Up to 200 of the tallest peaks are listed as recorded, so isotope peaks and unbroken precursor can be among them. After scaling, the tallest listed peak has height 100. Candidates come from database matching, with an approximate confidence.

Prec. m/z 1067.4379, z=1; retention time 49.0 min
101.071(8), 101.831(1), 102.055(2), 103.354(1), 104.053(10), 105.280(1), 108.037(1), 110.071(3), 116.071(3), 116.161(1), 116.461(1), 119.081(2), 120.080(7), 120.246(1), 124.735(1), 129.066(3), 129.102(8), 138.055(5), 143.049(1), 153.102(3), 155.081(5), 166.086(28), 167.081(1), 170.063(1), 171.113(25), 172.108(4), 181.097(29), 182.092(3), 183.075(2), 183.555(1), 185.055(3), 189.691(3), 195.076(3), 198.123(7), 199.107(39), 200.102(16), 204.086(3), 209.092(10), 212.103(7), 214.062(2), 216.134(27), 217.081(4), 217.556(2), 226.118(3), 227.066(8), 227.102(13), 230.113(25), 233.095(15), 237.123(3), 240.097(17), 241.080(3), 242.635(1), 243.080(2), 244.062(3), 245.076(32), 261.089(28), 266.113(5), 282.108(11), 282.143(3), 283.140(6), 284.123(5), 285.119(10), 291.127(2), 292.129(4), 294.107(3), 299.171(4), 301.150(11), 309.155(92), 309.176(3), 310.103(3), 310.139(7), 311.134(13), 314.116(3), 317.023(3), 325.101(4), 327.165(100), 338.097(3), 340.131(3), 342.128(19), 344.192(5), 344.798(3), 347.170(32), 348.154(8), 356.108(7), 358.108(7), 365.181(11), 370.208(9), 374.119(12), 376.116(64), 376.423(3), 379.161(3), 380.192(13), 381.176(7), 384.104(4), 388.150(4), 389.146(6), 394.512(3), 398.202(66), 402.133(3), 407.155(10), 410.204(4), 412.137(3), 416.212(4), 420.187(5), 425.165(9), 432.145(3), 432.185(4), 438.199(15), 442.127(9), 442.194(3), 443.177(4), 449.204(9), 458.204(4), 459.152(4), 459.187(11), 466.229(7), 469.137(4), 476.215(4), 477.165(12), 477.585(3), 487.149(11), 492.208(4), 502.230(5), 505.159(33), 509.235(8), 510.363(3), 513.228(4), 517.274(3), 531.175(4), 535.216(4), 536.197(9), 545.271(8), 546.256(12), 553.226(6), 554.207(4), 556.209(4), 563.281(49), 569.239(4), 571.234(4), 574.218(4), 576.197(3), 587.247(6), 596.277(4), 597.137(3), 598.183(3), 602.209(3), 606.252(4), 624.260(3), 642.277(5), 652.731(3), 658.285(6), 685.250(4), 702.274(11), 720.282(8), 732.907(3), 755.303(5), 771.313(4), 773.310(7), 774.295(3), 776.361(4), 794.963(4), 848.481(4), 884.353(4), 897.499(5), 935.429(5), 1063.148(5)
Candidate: MEDEPTQAF
Chance of being right: 0.99
Molecular formula: C45H66N10O18S
Theoretical neutral mass: 1066.4277 Da
Intensity explained: 46%
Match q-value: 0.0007
Source protein: Mediator of DNA damage checkpoint protein 1 (MDC1, Q14676)
Location: 714-722
Organism: Homo sapiens
Neutral mass: 1066.431 Da
Order taken from the database: M1-E2
Peak assignments: 166.09: y1, 237.12: y2, 365.18: y3, 466.23: y4, 563.28: y5, 261.09: b2, 376.12: b3, 505.16: b4, 602.21: b5, 347.17: y3-H2O, 449.20: y4-NH3, 545.27: y5-H2O, 546.26: y5-NH3, 487.15: b4-H2O, 685.25: b6-H2O, 233.10: a2, 477.17: a4, 574.22: a5, 283.14: internal TQA-H2O, 301.15: internal TQA, 309.16: internal PTQ-H2O, 327.17: internal PTQ, 342.13: internal DEP, 356.11: internal EDE-H2O, 374.12: internal EDE, 398.20: internal PTQA, 443.18: internal DEPT, 101.07: immonium Q, 102.06: immonium E, 104.05: immonium M, 120.08: immonium F

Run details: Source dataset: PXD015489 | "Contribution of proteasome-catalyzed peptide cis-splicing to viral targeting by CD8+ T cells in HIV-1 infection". organism=Homo sapiens. Recorded for this sample: strain: C8166; material: T cell line cells; treatment: uninfected; extract: HLA class I-bound peptides (W6/32 immunoprecipitation). Proteolytic digestion was not part of the sample preparation. Analysis was carried out on Orbitrap Fusion Lumos.